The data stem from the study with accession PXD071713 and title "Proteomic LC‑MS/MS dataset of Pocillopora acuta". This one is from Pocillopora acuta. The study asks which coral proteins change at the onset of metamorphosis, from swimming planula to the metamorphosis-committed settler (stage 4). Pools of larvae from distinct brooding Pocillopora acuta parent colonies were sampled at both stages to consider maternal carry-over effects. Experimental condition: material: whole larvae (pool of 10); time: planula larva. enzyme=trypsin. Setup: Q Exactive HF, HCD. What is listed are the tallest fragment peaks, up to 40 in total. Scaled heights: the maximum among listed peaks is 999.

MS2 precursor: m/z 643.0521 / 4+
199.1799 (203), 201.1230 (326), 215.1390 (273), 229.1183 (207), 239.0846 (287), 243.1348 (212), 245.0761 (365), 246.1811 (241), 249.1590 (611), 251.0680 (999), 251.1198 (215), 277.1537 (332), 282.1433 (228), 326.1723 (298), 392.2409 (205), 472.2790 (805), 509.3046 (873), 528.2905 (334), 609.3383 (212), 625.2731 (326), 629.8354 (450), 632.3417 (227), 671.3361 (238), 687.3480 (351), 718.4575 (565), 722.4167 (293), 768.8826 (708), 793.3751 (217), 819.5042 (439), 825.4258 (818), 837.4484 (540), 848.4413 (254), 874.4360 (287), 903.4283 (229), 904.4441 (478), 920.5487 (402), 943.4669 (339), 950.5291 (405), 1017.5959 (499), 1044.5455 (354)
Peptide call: SM(+15.99)KPYEEM(+15.99)SIDEFLDLHPEVK, probability 0.90
Elemental formula: C113H173N25O39S2
Theoretical neutral mass: 2568.1764 Da
Error: +1.1 ppm
Matched intensity: 17%
Bonds covered: 7 of 20
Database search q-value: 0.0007
Protein match: ATP synthase subunit d, mitochondrial (PMEA_00025873, A0AAU9W1Z4)
Protein positions: 124-144
Residues the ladder does not order: S1-I10, D11-F13, P18-E19, V20-K21
Fragment assignments:
- 472.2790: y4
- 837.4484: y7
- 950.5291: y8
- 722.4167: y6
- 246.1811: y2
- 671.3361: y11(2+)
- 609.3383: y5